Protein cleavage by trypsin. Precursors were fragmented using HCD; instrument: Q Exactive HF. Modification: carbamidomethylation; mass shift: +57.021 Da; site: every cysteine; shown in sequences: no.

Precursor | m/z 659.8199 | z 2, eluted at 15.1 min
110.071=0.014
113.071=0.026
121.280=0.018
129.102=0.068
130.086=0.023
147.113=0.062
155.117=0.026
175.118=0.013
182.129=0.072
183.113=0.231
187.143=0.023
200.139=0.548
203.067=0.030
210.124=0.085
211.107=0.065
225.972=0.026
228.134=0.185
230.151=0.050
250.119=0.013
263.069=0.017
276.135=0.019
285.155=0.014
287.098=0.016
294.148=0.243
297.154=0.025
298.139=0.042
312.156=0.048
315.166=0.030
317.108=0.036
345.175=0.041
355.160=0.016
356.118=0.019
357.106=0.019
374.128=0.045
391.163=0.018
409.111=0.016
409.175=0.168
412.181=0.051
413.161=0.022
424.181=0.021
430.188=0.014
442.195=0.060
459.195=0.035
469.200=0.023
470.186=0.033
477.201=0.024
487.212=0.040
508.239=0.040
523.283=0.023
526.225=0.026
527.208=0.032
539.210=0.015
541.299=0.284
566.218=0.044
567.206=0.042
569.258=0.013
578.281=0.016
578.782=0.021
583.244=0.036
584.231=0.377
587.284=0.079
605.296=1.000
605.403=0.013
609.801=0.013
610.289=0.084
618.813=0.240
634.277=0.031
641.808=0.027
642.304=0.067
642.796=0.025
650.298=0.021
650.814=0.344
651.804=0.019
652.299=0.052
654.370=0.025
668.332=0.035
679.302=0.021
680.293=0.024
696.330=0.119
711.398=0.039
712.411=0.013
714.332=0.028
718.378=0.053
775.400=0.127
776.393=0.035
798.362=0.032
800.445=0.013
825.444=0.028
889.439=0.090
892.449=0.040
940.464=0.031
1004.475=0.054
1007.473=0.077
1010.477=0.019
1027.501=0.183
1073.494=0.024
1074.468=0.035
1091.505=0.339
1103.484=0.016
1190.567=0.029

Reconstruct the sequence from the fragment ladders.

The precursor is at m/z 659.8199, its charge is 2+, and its neutral mass is 1317.625 Da.

y series, reading in from the C-terminus, initial value water plus a proton (19.018):
y1 147.113: +128.095 = K
y2 294.148: +147.035 = M(+15.99)
y3 409.175: +115.027 = D
y4 508.239: +99.064 = V
y5 605.296: +97.057 = P
y6 718.378: +113.082 = L/I
y7 775.400: +57.022 = G
y8 889.439: +114.039 = N
y9 1004.475: +115.036 = D
y10 1091.505: +87.030 = S
y11 1190.567: +99.062 = V
From the last y ion to the whole peptide (MH+): 128.07 = Q

Starting from a proton (1.007), the b series reads from the N-terminus:
b2 228.134: +227.127 = a mass that would fit A + R, or L/I + N, or Q + V
b3 315.166: +87.032 = S
b4 430.188: +115.022 = D
b(n) 714.332: +284.144 = a mass that would fit F + H, or Q + R

Match: QVSDNGLPVDM[Oxidation]K, calculated mass 1317.623 Da. Caveat: nothing in these steps tells L from I.

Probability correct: 99%
Annotation: 147.113 -> y1+; 294.148 -> y2+; 409.175 -> y3+; 508.239 -> y4+; 605.296 -> y5+; 718.378 -> y6+; 775.400 -> y7+; 889.439 -> y8+; 1004.475 -> y9+; 1091.505 -> y10+; 1190.567 -> y11+; 228.134 -> b2+; 315.166 -> b3+; 430.188 -> b4+; 714.332 -> b7+; 129.102 -> y1-H2O+; 130.086 -> y1-NH3+; 230.151 -> y2-CH4SO+; 276.135 -> y2-H2O+; 345.175 -> y3-CH4SO+; 391.163 -> y3-H2O+; 541.299 -> y5-CH4SO+; 587.284 -> y5-H2O+; 711.398 -> y7-CH4SO+; 825.444 -> y8-CH4SO+; 1027.501 -> y10-CH4SO+; 1073.494 -> y10-H2O+; 1074.468 -> y10-NH3+; 210.124 -> b2-H2O+; 211.107 -> b2-NH3+; 297.154 -> b3-H2O+; 298.139 -> b3-NH3+; 412.181 -> b4-H2O+; 413.161 -> b4-NH3+; 526.225 -> b5-H2O+; 527.208 -> b5-NH3+; 583.244 -> b6-H2O+; 584.231 -> b6-NH3+; 696.330 -> b7-H2O+; 892.449 -> b9-H2O+; 1007.473 -> b10-H2O+; 200.139 -> a2+; 650.814 -> precursor-H2O++; 203.067 -> int SD; 263.069 -> int DM[Oxidation]; 285.155 -> int NGL; 287.098 -> int DNG; 312.156 -> int PVD; 317.108 -> int SDN; 374.128 -> int SDNG